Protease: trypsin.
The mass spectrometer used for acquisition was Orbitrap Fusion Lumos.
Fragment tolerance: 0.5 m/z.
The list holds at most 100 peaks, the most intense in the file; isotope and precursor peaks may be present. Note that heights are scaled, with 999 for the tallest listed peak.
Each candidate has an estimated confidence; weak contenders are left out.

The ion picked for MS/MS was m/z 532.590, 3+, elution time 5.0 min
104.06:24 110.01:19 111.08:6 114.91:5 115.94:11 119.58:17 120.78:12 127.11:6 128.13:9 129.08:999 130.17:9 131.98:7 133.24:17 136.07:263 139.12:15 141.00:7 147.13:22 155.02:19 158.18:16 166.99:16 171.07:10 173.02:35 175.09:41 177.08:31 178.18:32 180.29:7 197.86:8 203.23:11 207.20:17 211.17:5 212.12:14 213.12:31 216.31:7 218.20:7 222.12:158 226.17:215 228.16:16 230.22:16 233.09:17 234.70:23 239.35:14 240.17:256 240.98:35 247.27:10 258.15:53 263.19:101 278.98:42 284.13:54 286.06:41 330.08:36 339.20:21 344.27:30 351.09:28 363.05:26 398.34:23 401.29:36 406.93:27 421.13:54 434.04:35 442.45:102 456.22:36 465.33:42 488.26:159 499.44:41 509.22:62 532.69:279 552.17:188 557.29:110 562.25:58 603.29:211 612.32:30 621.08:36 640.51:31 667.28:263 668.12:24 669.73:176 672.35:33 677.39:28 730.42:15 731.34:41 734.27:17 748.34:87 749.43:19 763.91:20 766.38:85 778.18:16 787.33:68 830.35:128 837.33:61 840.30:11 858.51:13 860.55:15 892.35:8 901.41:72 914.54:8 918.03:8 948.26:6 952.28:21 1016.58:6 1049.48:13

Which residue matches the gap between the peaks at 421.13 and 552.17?
Subtraction gives 131.04, which matches the residue mass of methionine (M) (131.04).

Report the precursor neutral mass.
It is 1594.748 Da, since (m/z − 1.00728) × 3 gives that value.

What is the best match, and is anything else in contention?
EKPKPDAYDMM(ox)VR
Confidence: high
Lower-ranked matches: EKPKPDAYDM(ox)MVR, very low
Too few site-determining ions to place the modification firmly.

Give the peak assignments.
104.06: imm M, 129.08: b2(2+) or y2-H2O(2+), 136.07: imm Y, 175.09: y1, 178.18: b3(2+), 240.17: b2-H2O, 258.15: b2, 339.20: b6-H2O(2+), 421.13: y3, 552.17: y4, 557.29: y9(2+), 562.25: b5-H2O, 612.32: y10-H2O(2+), 667.28: y5, 668.12: y5 13C, 669.73: y11(2+), 677.39: b6-H2O, 748.34: b7-H2O, 749.43: b7-H2O 13C, 766.38: b7, 830.35: y6, 901.41: y7

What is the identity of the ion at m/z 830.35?
Ion y6 is the peak at m/z 830.35: the last 6 residues (YDMMVR), charge 1+.

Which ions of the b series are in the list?
b2, b3 and b7.

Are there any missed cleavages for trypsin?
The peptide contains none.

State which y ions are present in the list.
y1, y3, y4, y5, y6, y7, y9 and y11.